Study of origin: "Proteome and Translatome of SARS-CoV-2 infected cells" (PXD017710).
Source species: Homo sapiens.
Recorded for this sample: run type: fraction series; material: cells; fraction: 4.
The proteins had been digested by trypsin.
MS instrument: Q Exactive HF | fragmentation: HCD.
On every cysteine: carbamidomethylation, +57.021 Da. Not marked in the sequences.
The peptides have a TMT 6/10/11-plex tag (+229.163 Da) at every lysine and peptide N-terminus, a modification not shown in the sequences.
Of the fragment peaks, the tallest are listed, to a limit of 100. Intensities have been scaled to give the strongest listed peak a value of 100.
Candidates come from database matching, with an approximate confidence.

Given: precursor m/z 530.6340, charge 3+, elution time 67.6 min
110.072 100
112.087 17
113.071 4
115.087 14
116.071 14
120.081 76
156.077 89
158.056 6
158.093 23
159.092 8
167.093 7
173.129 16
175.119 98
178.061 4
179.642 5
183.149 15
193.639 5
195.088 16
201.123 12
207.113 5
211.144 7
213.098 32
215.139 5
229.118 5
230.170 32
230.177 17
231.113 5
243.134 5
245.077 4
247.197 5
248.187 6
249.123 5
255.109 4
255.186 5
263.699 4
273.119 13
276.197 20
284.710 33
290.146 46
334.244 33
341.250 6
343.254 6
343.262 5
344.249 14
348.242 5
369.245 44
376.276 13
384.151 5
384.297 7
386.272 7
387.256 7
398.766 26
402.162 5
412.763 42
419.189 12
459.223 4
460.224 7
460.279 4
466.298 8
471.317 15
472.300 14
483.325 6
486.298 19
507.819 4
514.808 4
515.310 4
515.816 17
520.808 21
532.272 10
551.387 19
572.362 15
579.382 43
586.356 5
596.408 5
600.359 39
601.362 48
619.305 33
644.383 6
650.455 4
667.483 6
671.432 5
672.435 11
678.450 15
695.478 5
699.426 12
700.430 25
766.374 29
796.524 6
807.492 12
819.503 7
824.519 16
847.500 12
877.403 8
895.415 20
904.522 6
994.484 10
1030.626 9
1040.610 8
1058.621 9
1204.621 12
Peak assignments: 175.12 y1, 120.08 F immonium, 290.15 y2, 579.38 b3-17, 412.76 b5^2, 619.31 y5, 230.17 tag ion, 766.37 y6, 158.09 y1-17, 520.81 b7-18^2, 895.42 y7, 486.30 b6^2, 112.09 R-17 immonium, 824.52 b5, 678.45 b4-17, 273.12 y2-17, 1204.62 y10, 807.49 b5-17, 419.19 y3, 532.27 y4, 994.48 y8, 1058.62 b7, 1030.63 a7, 877.40 y7-18, 466.30 b2-17, 1040.61 b7-18, 386.27 b1, 796.52 a5, 667.48 a4, 483.33 b2, 586.36 b8^2, 193.64 b1^2, 348.24 b4^2, 695.48 b4, 596.41 b3, 402.16 y3-17
Match: RPIVEFSLEDR, probability 99%
Intensity explained: 43%
Bonds covered: 10 of 10
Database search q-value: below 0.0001
Source protein: RNA-binding protein 28 (RBM28, Q9NW13)
Taxon: Homo sapiens
Neutral mass: 1588.880 Da